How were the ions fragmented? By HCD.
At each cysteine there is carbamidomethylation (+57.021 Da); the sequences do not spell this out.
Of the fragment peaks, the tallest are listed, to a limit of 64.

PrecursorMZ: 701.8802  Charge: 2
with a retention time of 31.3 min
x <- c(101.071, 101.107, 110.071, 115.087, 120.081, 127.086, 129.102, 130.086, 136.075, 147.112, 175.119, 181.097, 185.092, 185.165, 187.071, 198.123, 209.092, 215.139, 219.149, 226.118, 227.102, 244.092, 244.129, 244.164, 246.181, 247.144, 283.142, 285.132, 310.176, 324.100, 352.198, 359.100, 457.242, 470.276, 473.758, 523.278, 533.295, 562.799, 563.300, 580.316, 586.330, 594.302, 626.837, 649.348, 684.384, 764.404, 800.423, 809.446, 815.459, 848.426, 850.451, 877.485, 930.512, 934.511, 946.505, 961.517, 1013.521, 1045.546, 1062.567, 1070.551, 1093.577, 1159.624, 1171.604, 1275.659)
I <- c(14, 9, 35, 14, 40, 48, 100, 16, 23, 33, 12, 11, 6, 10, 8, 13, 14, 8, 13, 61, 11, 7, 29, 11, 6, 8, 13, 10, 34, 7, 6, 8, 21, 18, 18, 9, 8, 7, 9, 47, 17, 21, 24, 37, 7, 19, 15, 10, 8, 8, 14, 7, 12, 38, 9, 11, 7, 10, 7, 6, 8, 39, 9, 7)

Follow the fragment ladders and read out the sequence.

The neutral mass of the precursor (m/z 701.8802, 2+) is 1401.746 Da.

Take water plus a proton (19.018) as the start and read the y series from the C-terminus:
y1 147.112: +128.094 = K
y2 310.176: +163.064 = Y
y3 457.242: +147.066 = F
y4 594.302: +137.060 = H
y6 764.404: +170.102 = a gap consistent with A + V, or G + L/I
y7 877.485: +113.081 = L/I
y8 934.511: +57.026 = G
y9 1062.567: +128.056 = Q
y10 1159.624: +97.057 = P
Difference between MH+ and the last y ion: 243.13 = a gap consistent with D + K, or R + S

b series, N-terminal residue first, counted from a proton (1.007):
b2 244.129: +243.122 = a gap consistent with D + K, or R + S
b? 809.446: +565.317 = a stretch that the mass alone does not identify
b? 946.505: +137.059 = H
b? 1093.577: +147.072 = F
Remaining mass between the last b ion and MH+ - H2O: 291.17 = a gap consistent with K + Y

These singly charged ions give only part of the sequence: (243.122 Da)PQGL(170.102 Da)HFYK. Each L may be isoleucine.

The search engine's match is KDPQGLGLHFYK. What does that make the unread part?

243.122 = KD (calculated 243.122)
170.102 = GL (calculated 170.106)
The peptide's calculated mass is 1401.740 Da.

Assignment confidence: firm
Fragment annotation:
Q immonium: 101.071
a1: 101.107
H immonium: 110.071
F immonium: 120.081
y1-H2O: 129.102
y1-NH3: 130.086
Y immonium: 136.075
y1: 147.112
b2-H2O: 226.118
b2-NH3: 227.102
b2: 244.129
internal PQG: 283.142
internal HF: 285.132
y2: 310.176
y3: 457.242
b9++: 473.758
y9-NH3++: 523.278
y10++: 580.316
y4: 594.302
y6: 764.404
b8: 809.446
y7: 877.485
y8: 934.511
b9: 946.505
y9-NH3: 1045.546
y9: 1062.567
b10: 1093.577
y10: 1159.624